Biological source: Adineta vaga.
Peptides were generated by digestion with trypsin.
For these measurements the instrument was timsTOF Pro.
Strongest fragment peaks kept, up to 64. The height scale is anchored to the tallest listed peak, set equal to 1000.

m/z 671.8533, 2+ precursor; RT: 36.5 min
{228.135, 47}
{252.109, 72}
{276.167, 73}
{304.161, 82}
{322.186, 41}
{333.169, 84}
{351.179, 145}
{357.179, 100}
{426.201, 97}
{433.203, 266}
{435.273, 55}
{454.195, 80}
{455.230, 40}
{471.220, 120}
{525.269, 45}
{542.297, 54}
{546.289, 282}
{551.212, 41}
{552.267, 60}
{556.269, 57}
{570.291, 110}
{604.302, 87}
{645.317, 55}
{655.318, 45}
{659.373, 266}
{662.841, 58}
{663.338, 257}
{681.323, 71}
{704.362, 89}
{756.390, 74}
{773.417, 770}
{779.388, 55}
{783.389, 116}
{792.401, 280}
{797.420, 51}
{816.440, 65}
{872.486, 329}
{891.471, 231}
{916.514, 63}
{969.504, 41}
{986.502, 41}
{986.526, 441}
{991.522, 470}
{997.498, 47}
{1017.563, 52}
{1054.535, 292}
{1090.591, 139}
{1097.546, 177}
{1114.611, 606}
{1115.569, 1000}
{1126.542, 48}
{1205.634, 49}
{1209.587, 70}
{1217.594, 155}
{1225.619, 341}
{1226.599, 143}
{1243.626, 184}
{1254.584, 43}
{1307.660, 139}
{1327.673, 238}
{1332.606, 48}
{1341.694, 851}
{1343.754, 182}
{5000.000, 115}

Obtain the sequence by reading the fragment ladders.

Since the precursor at m/z 671.8533 has charge 2+, its neutral mass is 1341.692 Da.

The y series goes from the C-terminus, and its starting value is water plus a proton (19.018):
y2 304.161: +285.143 = a gap that may be E + R, or V + W (this step gives no order)
y3 433.203: +129.042 = E
y4 546.289: +113.086 = L/I
y5 659.373: +113.084 = L/I
y6 773.417: +114.044 = N
y7 872.486: +99.069 = V
y8 986.526: +114.040 = N
y9 1115.569: +129.043 = E
y10 1243.626: +128.057 = Q
The whole peptide (MH+) lies 99.07 above the last y ion, matching V

The b series goes from the N-terminus, and its starting value is a proton (1.007):
b2 228.135: +227.128 = a gap that may be A + R, or L/I + N, or Q + V (this step gives no order)
b3 357.179: +129.044 = E
b4 471.220: +114.041 = N
b5 570.291: +99.071 = V
b7 797.420: +227.129 = a gap that may be A + R, or L/I + N, or Q + V (this step gives no order)

Putting the steps together: VQENVNLLE(285.143 Da). This is not a full sequence. L is written for L/I.

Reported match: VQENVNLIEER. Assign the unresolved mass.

Gap 285.143 -> ER (285.144)
The whole peptide comes to 1341.689 Da, against 1341.692 measured.

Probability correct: 0.99
Labelled peaks:
ion	m/z
b2	228.135
y2	304.161
b3	357.179
y3	433.203
b4-NH3	454.195
b4	471.220
a5	542.297
y4	546.289
b5	570.291
y5	659.373
precursor-H2O(2+)	662.841
precursor-NH3(2+)	663.338
y6-NH3	756.390
y6	773.417
b7	797.420
y7	872.486
y8-NH3	969.504
y8	986.526
y9-H2O	1097.546
y9	1115.569
y10-H2O	1225.619
y10-NH3	1226.599
y10	1243.626